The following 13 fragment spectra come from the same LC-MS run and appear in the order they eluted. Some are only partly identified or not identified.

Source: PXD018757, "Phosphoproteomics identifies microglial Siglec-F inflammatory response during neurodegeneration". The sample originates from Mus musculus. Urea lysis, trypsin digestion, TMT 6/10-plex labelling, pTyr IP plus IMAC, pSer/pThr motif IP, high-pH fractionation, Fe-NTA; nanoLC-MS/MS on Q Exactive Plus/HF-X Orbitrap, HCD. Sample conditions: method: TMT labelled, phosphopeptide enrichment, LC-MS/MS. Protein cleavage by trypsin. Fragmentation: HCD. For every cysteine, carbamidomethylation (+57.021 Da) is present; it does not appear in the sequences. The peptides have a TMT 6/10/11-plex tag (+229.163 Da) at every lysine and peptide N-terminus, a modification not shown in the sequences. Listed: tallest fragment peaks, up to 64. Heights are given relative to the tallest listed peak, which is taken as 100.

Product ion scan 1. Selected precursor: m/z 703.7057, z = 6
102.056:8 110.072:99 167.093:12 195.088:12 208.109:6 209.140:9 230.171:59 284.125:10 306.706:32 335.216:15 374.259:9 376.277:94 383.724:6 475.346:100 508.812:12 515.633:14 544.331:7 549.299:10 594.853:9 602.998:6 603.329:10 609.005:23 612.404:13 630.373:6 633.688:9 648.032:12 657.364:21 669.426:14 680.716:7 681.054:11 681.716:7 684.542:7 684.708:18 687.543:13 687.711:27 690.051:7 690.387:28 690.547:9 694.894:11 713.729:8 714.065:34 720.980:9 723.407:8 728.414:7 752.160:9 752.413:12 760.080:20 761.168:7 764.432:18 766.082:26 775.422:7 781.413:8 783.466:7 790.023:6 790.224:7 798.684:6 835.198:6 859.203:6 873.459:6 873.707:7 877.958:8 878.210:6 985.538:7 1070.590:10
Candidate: TAAKGEATAERPGEAAVASS[Phospho]PSKANGQENGHVK (prob. 55%) or TAAKGEATAERPGEAAVASSPS[Phospho]KANGQENGHVK (prob. 15%) or TAAKGEATAERPGEAAVAS[Phospho]SPSKANGQENGHVK (prob. 15%)
Taxon: Mus musculus
Peaks accounted for (first sequence): imm. E at 102.056 | imm. H at 110.072 | int. GH-CO at 167.093 | int. GH at 195.088 | whole tag at 230.171 | int. PGE at 284.125 | y3++ at 306.706 | y4++ at 335.216 | a2+ at 374.259 | y1+ at 376.277 | y5-NH3++ at 383.724 | y2+ at 475.346 | b6++ at 508.812 | b11+++ at 515.633 | b7++ at 544.331 | y8++ at 549.299 | b8++ at 594.853 | y3+ at 612.404 | b9++ at 630.373 | b15+++ at 633.688 | b16+++ at 657.364 | y4+ at 669.426 | b17+++ at 690.387 | b10++ at 694.894 | b18+++ at 714.065 | b11-NH3++ at 764.432 | y5+ at 783.466 | b16++ at 985.538 | b18++ at 1070.590

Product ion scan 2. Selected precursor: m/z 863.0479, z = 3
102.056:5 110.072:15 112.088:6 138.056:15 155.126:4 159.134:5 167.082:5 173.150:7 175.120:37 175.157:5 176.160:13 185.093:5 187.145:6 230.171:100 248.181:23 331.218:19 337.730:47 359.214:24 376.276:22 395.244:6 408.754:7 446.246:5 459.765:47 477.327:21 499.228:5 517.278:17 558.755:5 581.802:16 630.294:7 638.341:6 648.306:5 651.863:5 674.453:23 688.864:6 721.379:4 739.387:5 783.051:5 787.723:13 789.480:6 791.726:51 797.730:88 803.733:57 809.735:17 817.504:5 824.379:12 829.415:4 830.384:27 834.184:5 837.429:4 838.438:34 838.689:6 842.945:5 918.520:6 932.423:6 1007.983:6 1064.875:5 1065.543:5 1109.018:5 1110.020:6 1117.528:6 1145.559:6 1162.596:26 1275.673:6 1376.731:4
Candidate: ESSDS[Phospho]T[Phospho]NTTIEDEDAKAR (prob. 55%) or ESSDS[Phospho]TNT[Phospho]TIEDEDAKAR (prob. 25%) or ESS[Phospho]DS[Phospho]TNTTIEDEDAKAR (prob. 5%) or ESS[Phospho]DST[Phospho]NTTIEDEDAKAR (prob. 5%)
Taxon: Mus musculus
Peaks accounted for (first sequence): imm. E at 102.056 | imm. R-NH3 at 112.088 | y1+ at 175.120 | whole tag at 230.171 | a1+ at 331.218 | y4++ at 337.730 | b1+ at 359.214 | y5++ at 395.244 | b2+ at 446.246 | y6++ at 459.765 | y7++ at 517.278 | y8++ at 581.802 | b4-H2O+ at 630.294 | y9++ at 638.341 | b4+ at 648.306 | y4+ at 674.453 | y10++ at 688.864 | y11++ at 739.387 | y5+ at 789.480 | parent-H3PO4+++ at 830.384 | y6+ at 918.520 | y8-NH3+ at 1145.559 | y8+ at 1162.596 | y9+ at 1275.673 | y10+ at 1376.731

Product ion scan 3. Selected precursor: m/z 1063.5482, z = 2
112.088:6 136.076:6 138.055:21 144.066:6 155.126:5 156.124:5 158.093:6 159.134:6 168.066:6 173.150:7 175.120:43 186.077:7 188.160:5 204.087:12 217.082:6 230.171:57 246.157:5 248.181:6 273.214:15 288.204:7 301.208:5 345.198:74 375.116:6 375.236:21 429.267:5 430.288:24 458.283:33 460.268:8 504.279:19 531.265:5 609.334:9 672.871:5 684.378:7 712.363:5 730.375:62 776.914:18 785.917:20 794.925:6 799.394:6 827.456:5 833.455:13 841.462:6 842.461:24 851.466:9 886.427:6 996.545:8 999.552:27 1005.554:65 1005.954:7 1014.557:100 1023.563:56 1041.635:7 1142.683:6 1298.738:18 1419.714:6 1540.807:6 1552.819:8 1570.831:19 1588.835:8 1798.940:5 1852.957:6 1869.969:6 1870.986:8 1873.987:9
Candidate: DIPEKTSS[Phospho]PEESIR (prob. 98%)
Modifications: phosphorylation on S8
Theoretical neutral mass: 2125.0710 Da
Taxon: Mus musculus
Peaks accounted for: imm. R-NH3 at 112.088 | y1-NH3+ at 158.093 | y1+ at 175.120 | int. ES at 217.082 | whole tag at 230.171 | y2+ at 288.204 | b1+ at 345.198 | y3+ at 375.236 | a2+ at 430.288 | b2+ at 458.283 | y4+ at 504.279 | y10-H3PO4++ at 672.871 | b4+ at 684.378 | y6-H2O+ at 712.363 | y6+ at 730.375 | y12-H3PO4++ at 785.917 | y7-H3PO4+ at 799.394 | y13-H3PO4++ at 842.461 | y8-H3PO4+ at 886.427 | parent-H3PO4++ at 1014.557 | b5+ at 1041.635 | b6+ at 1142.683 | b8-H3PO4+ at 1298.738 | y12-H3PO4+ at 1570.831

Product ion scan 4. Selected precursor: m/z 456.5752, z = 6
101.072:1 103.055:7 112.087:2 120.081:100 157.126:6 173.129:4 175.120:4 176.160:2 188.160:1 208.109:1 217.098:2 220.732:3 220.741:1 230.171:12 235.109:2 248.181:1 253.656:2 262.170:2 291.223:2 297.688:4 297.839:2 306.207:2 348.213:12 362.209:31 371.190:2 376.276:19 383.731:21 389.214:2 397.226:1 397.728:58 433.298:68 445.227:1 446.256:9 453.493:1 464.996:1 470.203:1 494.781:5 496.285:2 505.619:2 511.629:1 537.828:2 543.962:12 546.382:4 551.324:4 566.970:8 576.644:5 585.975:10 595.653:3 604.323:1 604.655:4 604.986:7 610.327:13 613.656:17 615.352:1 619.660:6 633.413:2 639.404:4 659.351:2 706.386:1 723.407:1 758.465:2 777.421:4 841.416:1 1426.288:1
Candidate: HRAEAPPLQREDS[Phospho]GTFSLGK (prob. 65%) or HRAEAPPLQREDSGT[Phospho]FSLGK (prob. 35%)
Taxon: Mus musculus
Peaks accounted for (first sequence): imm. Q at 101.072 | imm. R-NH3 at 112.087 | imm. F at 120.081 | int. FS-H2O at 217.098 | whole tag at 230.171 | int. FS at 235.109 | b2-NH3++ at 253.656 | b2++ at 262.170 | b3++ at 297.688 | b6+++ at 297.839 | b4++ at 362.209 | y1+ at 376.276 | b5-NH3++ at 389.214 | b5++ at 397.728 | y2+ at 433.298 | b6++ at 446.256 | b7++ at 494.781 | b11+++ at 505.619 | b12+++ at 543.962 | y3+ at 546.382 | b8++ at 551.324 | b9++ at 615.352 | y4+ at 633.413 | b4-NH3+ at 706.386 | b4+ at 723.407 | b5-NH3+ at 777.421

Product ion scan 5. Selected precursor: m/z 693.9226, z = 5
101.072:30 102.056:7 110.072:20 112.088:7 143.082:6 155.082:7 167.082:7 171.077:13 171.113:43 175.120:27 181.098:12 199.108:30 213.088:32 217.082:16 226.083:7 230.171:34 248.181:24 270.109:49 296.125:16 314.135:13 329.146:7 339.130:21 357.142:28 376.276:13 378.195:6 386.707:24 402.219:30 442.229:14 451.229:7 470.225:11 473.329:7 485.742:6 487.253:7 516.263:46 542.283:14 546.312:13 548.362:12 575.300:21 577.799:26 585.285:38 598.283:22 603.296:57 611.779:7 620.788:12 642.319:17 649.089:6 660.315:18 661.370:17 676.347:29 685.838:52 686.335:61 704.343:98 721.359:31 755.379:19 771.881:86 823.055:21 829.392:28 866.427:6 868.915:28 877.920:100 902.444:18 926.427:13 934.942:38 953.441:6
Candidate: GDGGSTPTPGDSLQNPDTASEALS[Phospho]EPESQRR (prob. 99%)
Modifications: phosphorylation on S24
Theoretical neutral mass: 3464.5532 Da
Taxon: Mus musculus
Peaks accounted for: imm. Q at 101.072 | imm. E at 102.056 | imm. R-NH3 at 112.088 | int. PG at 155.082 | int. TP-CO at 171.113 | y1+ at 175.120 | int. TP-H2O at 181.098 | int. TP at 199.108 | int. PD at 213.088 | int. DT at 217.082 | whole tag at 230.171 | int. PGD at 270.109 | int. PDT-H2O at 296.125 | int. PDT at 314.135 | int. PGDS at 357.142 | y6-NH3++ at 378.195 | y6++ at 386.707 | b2+ at 402.219 | y7++ at 451.229 | int. PGDSL at 470.225 | y8-H3PO4++ at 485.742 | b4+ at 516.263 | y9-H3PO4++ at 542.283 | y4+ at 546.312 | a5+ at 575.300 | y10-H3PO4++ at 577.799 | b5-H2O+ at 585.285 | int. PGDSLQ at 598.283 | b5+ at 603.296 | y11-H3PO4++ at 642.319 | a6+ at 676.347 | y12-H3PO4++ at 685.838 | b6-H2O+ at 686.335 | b6+ at 704.343 | y13-H3PO4++ at 721.359 | y6-NH3+ at 755.379 | y14-H3PO4++ at 771.881 | y15-H3PO4++ at 829.392 | y16-H3PO4++ at 877.920 | b8+ at 902.444 | y17-H3PO4++ at 934.942

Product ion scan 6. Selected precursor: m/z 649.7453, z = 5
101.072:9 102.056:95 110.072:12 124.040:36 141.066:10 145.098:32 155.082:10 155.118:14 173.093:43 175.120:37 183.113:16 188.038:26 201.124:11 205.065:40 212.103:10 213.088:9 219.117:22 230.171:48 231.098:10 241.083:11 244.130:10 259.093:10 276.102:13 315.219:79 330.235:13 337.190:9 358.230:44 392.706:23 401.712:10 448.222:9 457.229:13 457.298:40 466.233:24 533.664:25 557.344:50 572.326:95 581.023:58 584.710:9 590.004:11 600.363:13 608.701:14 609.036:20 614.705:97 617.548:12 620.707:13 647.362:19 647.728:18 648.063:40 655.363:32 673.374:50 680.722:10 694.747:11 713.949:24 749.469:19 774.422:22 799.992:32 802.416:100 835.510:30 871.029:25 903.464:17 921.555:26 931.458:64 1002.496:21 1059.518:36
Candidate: QVDTEEAGM[Oxidation]VTAATASNVKAS[Phospho]PKR (prob. 70%) or QVDTEEAGM[Oxidation]VTAATAS[Phospho]NVKASPKR (prob. 25%)
Taxon: Mus musculus
Peaks accounted for (first sequence): imm. Q at 101.072 | imm. E at 102.056 | int. TA-CO at 145.098 | int. TA-H2O at 155.082 | int. TA at 173.093 | y1+ at 175.120 | int. VT-H2O at 183.113 | int. VT at 201.124 | int. GM[Oxidation] at 205.065 | int. TE-H2O at 213.088 | whole tag at 230.171 | int. TE at 231.098 | int. EE-H2O at 241.083 | int. TAA at 244.130 | int. EE at 259.093 | int. AGM[Oxidation] at 276.102 | y3++ at 315.219 | a1+ at 330.235 | b1+ at 358.230 | b2+ at 457.298 | b3+ at 572.326 | y12+++ at 590.004 | y14+++ at 647.362 | b4-H2O+ at 655.363 | b4+ at 673.374 | y9-H3PO4++ at 713.949 | y10-H3PO4++ at 749.469 | a5+ at 774.422 | y11-H3PO4++ at 799.992 | b5+ at 802.416 | y12-H3PO4++ at 835.510 | y13-H3PO4++ at 871.029 | a6+ at 903.464 | y14-H3PO4++ at 921.555 | b6+ at 931.458 | b7+ at 1002.496 | b8+ at 1059.518

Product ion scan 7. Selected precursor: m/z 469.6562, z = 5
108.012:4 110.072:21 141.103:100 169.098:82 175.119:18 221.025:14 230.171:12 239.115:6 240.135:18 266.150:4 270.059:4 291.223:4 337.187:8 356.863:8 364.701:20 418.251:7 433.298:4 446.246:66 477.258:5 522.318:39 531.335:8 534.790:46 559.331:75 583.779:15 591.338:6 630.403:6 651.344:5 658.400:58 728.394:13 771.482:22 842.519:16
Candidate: SELVLAPAPAPAATHS[Phospho]PLHR (prob. 99%)
Modifications: phosphorylation on S16
Theoretical neutral mass: 2343.2303 Da
Taxon: Mus musculus
Peaks accounted for: imm. H at 110.072 | int. AP-CO at 141.103 | int. AP at 169.098 | y1+ at 175.119 | whole tag at 230.171 | int. TH at 239.115 | int. APA at 240.135 | int. PAP at 266.150 | int. APAP at 337.187 | y6-H3PO4++ at 364.701 | a2+ at 418.251 | b2+ at 446.246 | y4+ at 522.318 | a3+ at 531.335 | y10-H3PO4++ at 534.790 | b3+ at 559.331 | y10++ at 583.779 | y5-H3PO4+ at 591.338 | a4+ at 630.403 | b4+ at 658.400 | y6-H3PO4+ at 728.394 | b5+ at 771.482 | b6+ at 842.519

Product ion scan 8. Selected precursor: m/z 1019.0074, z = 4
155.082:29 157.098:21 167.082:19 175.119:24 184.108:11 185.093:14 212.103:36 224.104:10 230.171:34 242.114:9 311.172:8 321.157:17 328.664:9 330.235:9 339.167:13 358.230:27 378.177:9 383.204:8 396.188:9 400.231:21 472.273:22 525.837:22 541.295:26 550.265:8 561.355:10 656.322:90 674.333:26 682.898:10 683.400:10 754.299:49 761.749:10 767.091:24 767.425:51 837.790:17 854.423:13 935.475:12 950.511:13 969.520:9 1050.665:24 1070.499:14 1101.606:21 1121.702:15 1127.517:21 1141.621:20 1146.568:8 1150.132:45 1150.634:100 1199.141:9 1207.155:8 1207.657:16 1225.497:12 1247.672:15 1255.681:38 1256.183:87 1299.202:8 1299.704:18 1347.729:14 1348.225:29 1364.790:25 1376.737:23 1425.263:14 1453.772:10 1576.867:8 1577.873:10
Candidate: QNS[Phospho]DPTSEGPGPSPNPPSWVRPDNEAPPKVPQR (prob. 98%)
Modifications: phosphorylation on S3
Theoretical neutral mass: 4071.9846 Da
Taxon: Mus musculus
Peaks accounted for: int. GP at 155.082 | int. PS-CO at 157.098 | int. PS-H2O at 167.082 | y1+ at 175.119 | int. PN-CO at 184.108 | int. PS at 185.093 | int. PN at 212.103 | int. GPS-H2O at 224.104 | whole tag at 230.171 | int. GPS at 242.114 | a1+ at 330.235 | int. PGPS at 339.167 | b1+ at 358.230 | y3-NH3+ at 383.204 | int. PSPN at 396.188 | y3+ at 400.231 | b2+ at 472.273 | y7++ at 525.837 | b3-H3PO4+ at 541.295 | int. PGPSPN at 550.265 | y8++ at 561.355 | b4-H3PO4+ at 656.322 | y10++ at 682.898 | y10++ 13C at 683.400 | b4+ at 754.299 | y18+++ at 767.091 | y18+++ 13C at 767.425 | b6-H3PO4+ at 854.423 | y7+ at 1050.665 | b8-H3PO4+ at 1070.499 | y17++ at 1101.606 | y8+ at 1121.702 | b9-H3PO4+ at 1127.517 | y18-NH3++ at 1141.621 | y18++ at 1150.132 | y18++ 13C at 1150.634 | y19++ at 1207.155 | y19++ 13C at 1207.657 | b9+ at 1225.497 | y20++ at 1255.681 | y20++ 13C at 1256.183 | y21++ at 1299.202 | y21++ 13C at 1299.704 | y22++ at 1347.729 | y22++ 13C at 1348.225 | y10+ at 1364.790 | y12+ at 1576.867 | y12+ 13C at 1577.873

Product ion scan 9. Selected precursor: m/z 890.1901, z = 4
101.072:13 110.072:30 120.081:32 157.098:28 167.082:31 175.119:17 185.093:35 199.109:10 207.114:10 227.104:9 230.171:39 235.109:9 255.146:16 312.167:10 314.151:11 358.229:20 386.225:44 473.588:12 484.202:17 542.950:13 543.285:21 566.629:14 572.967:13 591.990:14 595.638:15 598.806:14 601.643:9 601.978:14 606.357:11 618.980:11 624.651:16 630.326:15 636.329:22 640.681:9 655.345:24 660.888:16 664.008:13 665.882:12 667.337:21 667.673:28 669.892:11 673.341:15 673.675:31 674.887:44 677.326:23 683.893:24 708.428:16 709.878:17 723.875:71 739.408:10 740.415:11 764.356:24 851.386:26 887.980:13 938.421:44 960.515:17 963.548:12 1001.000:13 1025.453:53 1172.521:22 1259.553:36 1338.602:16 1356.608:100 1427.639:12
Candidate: S[Phospho]SPKEELHPTASSQLAPSFSSSSSSSSGPR (prob. 60%) or SS[Phospho]PKEELHPTASSQLAPSFSSSSSSSSGPR (prob. 40%)
Taxon: Mus musculus
Peaks accounted for (first sequence): imm. Q at 101.072 | imm. H at 110.072 | imm. F at 120.081 | int. SP-CO at 157.098 | int. SP-H2O at 167.082 | y1+ at 175.119 | int. SP at 185.093 | int. PT at 199.109 | int. SF-CO at 207.114 | whole tag at 230.171 | int. SF at 235.109 | y2-NH3+ at 255.146 | y3-NH3+ at 312.167 | b2-H3PO4+ at 386.225 | b2+ at 484.202 | b6++ at 598.806 | b12+++ at 601.643 | b12+++ 13C at 601.978 | b7-H3PO4++ at 606.357 | b7++ at 655.345 | b14+++ at 673.341 | b14+++ 13C at 673.675 | b8-H3PO4++ at 674.887 | y7+ at 677.326 | b8++ at 723.875 | y8+ at 764.356 | y9+ at 851.386 | y10+ at 938.421 | b14-H3PO4++ at 960.515 | int. PKEELH at 963.548 | b14-NH3++ at 1001.000 | y11+ at 1025.453 | y12+ at 1172.521 | y13+ at 1259.553 | y14-H2O+ at 1338.602 | y14+ at 1356.608 | y15+ at 1427.639

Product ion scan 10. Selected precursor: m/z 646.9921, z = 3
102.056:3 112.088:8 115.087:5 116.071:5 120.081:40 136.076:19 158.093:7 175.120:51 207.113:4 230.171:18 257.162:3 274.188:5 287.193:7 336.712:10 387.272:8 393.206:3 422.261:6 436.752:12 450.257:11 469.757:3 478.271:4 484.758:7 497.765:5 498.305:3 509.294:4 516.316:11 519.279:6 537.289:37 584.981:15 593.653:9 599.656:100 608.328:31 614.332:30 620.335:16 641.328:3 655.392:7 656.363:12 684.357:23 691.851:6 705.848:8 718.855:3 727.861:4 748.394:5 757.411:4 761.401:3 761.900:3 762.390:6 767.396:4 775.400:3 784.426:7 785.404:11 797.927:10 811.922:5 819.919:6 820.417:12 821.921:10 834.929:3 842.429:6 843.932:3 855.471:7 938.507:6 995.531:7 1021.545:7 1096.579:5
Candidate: GYSFTTT[Phospho]AEREIVR (prob. 95%) or GYSFTT[Phospho]TAEREIVR (prob. 5%)
Modifications: phosphorylation on T7
Theoretical neutral mass: 1937.9451 Da
Peaks accounted for (first sequence): imm. E at 102.056 | imm. R-NH3 at 112.088 | imm. F at 120.081 | imm. Y at 136.076 | y1-NH3+ at 158.093 | y1+ at 175.120 | whole tag at 230.171 | y2-NH3+ at 257.162 | y2+ at 274.188 | b1+ at 287.193 | y5++ at 336.712 | y3+ at 387.272 | a2+ at 422.261 | y7++ at 436.752 | b2+ at 450.257 | y8-H3PO4++ at 478.271 | y4-H2O+ at 498.305 | a3+ at 509.294 | y4+ at 516.316 | b3-H2O+ at 519.279 | b3+ at 537.289 | parent-H3PO4+++ at 614.332 | y5-NH3+ at 655.392 | a4+ at 656.363 | b4+ at 684.357 | b11-H3PO4++ at 727.861 | a5+ at 757.411 | b5-H2O+ at 767.396 | y6-NH3+ at 784.426 | b5+ at 785.404 | y7-NH3+ at 855.471

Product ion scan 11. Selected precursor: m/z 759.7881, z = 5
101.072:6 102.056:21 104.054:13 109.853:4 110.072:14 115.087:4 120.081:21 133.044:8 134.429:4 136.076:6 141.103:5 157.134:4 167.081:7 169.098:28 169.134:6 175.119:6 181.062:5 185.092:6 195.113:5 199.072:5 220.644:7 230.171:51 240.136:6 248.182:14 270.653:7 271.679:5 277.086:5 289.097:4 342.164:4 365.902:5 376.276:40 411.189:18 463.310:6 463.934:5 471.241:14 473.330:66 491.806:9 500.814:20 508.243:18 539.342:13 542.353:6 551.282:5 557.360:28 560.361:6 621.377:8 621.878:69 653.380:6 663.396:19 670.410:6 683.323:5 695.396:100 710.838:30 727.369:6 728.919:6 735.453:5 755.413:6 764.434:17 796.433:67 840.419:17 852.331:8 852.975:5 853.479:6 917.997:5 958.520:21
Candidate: KTPQSLEM[Oxidation]MAIESPPPSEPAAAECQS[Phospho]PK (prob. 85%) or something unlisted (prob. 15%)
Modifications: oxidation on M8 and phosphorylation on S26
Theoretical neutral mass: 3793.8586 Da
Taxon: Mus musculus
Peaks accounted for: imm. Q at 101.072 | imm. E at 102.056 | imm. M at 104.054 | imm. C(cam) at 133.044 | int. PA-CO at 141.103 | int. SP-H2O at 167.081 | int. PA at 169.098 | int. SP at 185.092 | int. PP at 195.113 | whole tag at 230.171 | int. PAA at 240.136 | y3-H3PO4++ at 271.679 | int. EM[Oxidation] at 277.086 | int. CQ at 289.097 | y1+ at 376.276 | int. ESPP at 411.189 | y2+ at 473.330 | b5-H2O++ at 491.806 | b5++ at 500.814 | int. PPPSE at 508.243 | y3-H3PO4+ at 542.353 | y8-H3PO4++ at 551.282 | b6++ at 557.360 | b7++ at 621.878 | y4-H3PO4+ at 670.410 | b8++ at 695.396 | b10++ at 796.433 | y14-H3PO4++ at 840.419 | b11++ at 852.975 | b11++ 13C at 853.479

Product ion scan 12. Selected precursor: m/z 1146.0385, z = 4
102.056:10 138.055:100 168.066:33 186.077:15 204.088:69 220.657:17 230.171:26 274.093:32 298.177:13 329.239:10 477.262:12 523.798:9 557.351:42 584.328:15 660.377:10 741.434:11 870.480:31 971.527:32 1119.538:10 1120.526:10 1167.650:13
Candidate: VVEPSETLTIVSETPTEVHPEPS[Phospho]PSTM[Oxidation]DFPESSTTDVQR (prob. 20%) or VVEPSETLT[Phospho]IVSETPTEVHPEPSPSTM[Oxidation]DFPESSTTDVQR (prob. 10%) or VVEPSETLTIVSET[Phospho]PTEVHPEPSPSTM[Oxidation]DFPESSTTDVQR (prob. 10%) or something unlisted (prob. 60%)
Peaks accounted for (first sequence): imm. E at 102.056 | whole tag at 230.171 | b1+ at 329.239 | b3+ at 557.351 | b5+ at 741.434 | b6+ at 870.480 | b7+ at 971.527 | y10+ at 1119.538 | b9-H2O+ at 1167.650

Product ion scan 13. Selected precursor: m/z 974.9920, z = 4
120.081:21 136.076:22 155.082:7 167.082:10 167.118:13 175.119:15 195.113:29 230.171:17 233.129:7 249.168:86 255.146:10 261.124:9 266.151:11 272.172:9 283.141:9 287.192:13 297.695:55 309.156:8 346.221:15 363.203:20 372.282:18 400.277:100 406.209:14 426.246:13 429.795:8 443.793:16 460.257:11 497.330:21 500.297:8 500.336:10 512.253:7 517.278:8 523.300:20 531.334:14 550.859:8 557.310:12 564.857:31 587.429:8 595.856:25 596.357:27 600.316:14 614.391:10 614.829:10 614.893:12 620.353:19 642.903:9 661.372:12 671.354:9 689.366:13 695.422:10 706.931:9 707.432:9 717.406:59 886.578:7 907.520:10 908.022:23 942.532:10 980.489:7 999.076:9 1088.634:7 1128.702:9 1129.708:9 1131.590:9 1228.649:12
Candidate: GIPPPPQTAPPPPPAPYYFDSGPPPTFS[Phospho]PPPPPGR (prob. 75%) or GIPPPPQTAPPPPPAPYYFDSGPPPT[Phospho]FSPPPPPGR (prob. 15%) or something unlisted (prob. 10%)
Taxon: Mus musculus
Peaks accounted for (first sequence): imm. F at 120.081 | imm. Y at 136.076 | y1+ at 175.119 | whole tag at 230.171 | int. APP at 266.151 | b1+ at 287.192 | int. APPP at 363.203 | a2+ at 372.282 | b2+ at 400.277 | y4+ at 426.246 | int. PPPPA at 460.257 | b3+ at 497.330 | int. PPPPQ at 517.278 | y5+ at 523.300 | int. PPPPPA at 557.310 | y12-H3PO4++ at 614.829 | y6+ at 620.353 | y7+ at 717.406 | b9+ at 1088.634 | y11-H3PO4+ at 1131.590 | y12-H3PO4+ at 1228.649